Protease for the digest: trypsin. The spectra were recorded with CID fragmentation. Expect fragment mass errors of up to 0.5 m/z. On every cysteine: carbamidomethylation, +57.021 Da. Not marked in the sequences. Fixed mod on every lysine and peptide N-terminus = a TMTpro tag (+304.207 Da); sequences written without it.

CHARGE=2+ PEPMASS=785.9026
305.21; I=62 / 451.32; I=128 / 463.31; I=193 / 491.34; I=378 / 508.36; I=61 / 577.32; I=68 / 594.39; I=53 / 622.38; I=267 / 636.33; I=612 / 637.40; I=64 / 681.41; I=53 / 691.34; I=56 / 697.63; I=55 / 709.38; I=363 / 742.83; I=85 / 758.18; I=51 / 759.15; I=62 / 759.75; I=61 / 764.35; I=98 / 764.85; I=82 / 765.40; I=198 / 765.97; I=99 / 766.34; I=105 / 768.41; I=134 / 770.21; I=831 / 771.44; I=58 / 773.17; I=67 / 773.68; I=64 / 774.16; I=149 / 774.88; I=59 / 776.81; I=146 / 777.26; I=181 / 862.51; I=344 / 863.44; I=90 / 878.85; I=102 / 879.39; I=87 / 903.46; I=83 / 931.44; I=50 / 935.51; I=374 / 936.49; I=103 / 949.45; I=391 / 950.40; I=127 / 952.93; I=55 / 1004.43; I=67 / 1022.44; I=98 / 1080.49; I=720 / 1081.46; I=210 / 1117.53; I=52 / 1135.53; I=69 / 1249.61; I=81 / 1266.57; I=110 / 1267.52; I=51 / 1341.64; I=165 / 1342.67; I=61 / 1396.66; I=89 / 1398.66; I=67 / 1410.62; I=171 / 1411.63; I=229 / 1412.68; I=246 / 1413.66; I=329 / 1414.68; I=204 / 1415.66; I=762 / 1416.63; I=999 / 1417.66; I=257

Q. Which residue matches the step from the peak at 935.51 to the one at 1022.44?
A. The observed gap, 86.93, agrees with the residue mass of serine (S), 87.03.

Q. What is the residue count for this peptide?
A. It has 10 residues.

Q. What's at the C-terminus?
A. R (arginine).

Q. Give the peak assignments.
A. 636.33 y5, 765.40 y6, 862.51 y7, 949.45 y8, 1080.49 y9, 491.34 b1, 622.38 b2, 709.38 b3, 935.51 b5, 1022.44 b6, 1135.53 b7, 1249.61 b8, 1396.66 b9, 305.21 y2-NH3, 931.44 y8-H2O, 691.34 b3-H2O, 1004.43 b6-H2O, 1117.53 b7-H2O, 463.31 a1, 594.39 a2, 681.41 a3, 776.81 precursor-H2O 2+, 637.40 y5 13C, 863.44 y7 13C, 936.49 b5 13C, 950.40 y8 13C, 1081.46 y9 13C

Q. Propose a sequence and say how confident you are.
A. {"WMSPESINFR": "99%"}

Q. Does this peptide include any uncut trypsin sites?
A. Missed sites: 0.

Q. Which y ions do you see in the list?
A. y5, y6, y7, y8 and y9.